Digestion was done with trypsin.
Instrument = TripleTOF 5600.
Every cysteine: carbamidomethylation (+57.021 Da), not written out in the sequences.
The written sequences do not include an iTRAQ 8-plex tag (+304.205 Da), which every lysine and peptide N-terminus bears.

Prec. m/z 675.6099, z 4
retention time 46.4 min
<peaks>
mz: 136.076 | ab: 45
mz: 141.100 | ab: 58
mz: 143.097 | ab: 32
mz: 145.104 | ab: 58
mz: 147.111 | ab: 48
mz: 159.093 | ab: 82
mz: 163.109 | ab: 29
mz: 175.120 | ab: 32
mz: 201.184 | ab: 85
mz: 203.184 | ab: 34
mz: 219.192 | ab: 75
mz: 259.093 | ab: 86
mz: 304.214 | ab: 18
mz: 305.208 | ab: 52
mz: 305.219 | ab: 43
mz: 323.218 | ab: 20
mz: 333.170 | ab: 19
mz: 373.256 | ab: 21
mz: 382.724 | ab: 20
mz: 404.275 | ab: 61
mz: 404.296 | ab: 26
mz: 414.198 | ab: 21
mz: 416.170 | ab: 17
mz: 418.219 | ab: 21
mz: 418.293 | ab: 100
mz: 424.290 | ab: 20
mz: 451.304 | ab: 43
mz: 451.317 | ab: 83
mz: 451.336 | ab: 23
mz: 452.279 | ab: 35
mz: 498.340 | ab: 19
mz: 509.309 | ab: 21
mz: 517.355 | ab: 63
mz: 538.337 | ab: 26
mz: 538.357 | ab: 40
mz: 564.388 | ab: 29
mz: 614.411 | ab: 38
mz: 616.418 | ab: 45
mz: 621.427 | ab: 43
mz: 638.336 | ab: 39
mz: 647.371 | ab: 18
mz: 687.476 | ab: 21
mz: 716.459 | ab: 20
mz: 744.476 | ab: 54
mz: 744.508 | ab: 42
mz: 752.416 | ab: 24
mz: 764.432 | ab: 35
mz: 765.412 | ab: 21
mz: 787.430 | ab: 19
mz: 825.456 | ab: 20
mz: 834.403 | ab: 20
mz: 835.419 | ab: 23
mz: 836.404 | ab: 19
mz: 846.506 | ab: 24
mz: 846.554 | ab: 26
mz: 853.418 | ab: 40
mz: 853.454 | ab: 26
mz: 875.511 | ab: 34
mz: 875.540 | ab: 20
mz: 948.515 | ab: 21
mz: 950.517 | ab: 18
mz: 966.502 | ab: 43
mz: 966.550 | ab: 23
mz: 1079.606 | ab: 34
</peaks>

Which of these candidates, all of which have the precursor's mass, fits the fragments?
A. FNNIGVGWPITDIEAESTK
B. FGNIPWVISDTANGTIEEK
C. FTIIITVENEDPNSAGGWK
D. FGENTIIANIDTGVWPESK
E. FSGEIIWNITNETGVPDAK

D, peptide FGENTIIANIDTGVWPESK. Number of matched b and y ions: 2 for A, 3 for B, 2 for C, 10 for D and 2 for E.

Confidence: 99%
Assigned peaks:
451.317	y1
159.093	W immonium
966.502	b6
538.357	y2
853.418	b5
638.336	b3
452.279	b1
764.432	y4
1079.606	b7
835.419	b5-H2O
509.309	b2
948.515	b6-H2O
414.198	internal ANID
424.290	a1
382.724	y4 2+
836.404	b5-NH3
950.517	y5